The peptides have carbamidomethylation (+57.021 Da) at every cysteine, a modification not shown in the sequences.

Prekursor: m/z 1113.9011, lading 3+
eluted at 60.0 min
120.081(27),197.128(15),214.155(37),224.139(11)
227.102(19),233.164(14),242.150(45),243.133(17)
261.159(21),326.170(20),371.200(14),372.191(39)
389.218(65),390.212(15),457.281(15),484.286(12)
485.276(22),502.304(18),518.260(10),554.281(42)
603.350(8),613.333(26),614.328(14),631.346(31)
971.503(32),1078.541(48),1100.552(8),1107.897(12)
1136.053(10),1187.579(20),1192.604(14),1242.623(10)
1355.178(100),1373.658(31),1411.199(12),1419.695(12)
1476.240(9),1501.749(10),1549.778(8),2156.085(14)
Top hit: QLFLEPEVLDPESVELKWSEPNEEELIK
Assignment confidence: 0.99
Mods: none
Chemical formula: C152H235N33O51
Monoisotopic mass: 3338.6810 Da
Mass error: +0.1 ppm
Explained intensity: 88%
Protein match: Flap endonuclease 1 (FEN1, P39748)
Position in protein: 281-308
Protein's organism: Homo sapiens
Neutral mass: 3338.681 Da
Stretches of unproven order: Q1-L2, P6-V8, P11-L16, P21-E23, E25-K28
Peak assignments: Imm-F (120.081) | a(2) (214.155) | b(2)-H2O (224.139) | EP internal (227.102) | LF-CO internal (233.164) | b(2) (242.150) | LE internal (243.133) | LF internal (261.159) | PEV internal (326.170) | b(3)-NH3 (372.191) | b(3) (389.218) | b(4)-H2O (484.286) | b(4)-NH3 (485.276) | b(4) (502.304) | PEVLD internal (554.281) | a(5) (603.350) | b(5)-H2O (613.333) | b(5) (631.346) | y(8) (971.503) | y(18)^2+ (1078.541) | y(9) (1100.552) | p-H2O^3+ (1107.897) | y(19)^2+ (1136.053) | y(10) (1187.579) | y(20)^2+ (1192.604) | b(23)^2+ (1355.178) | y(11) (1373.658) | b(24)^2+ (1419.695) | y(25)^2+ (1476.240) | y(12) (1501.749) | y(26)^2+ (1549.778) | y(18) (2156.085)

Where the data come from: Sample from Homo sapiens. Fragmentation method: HCD.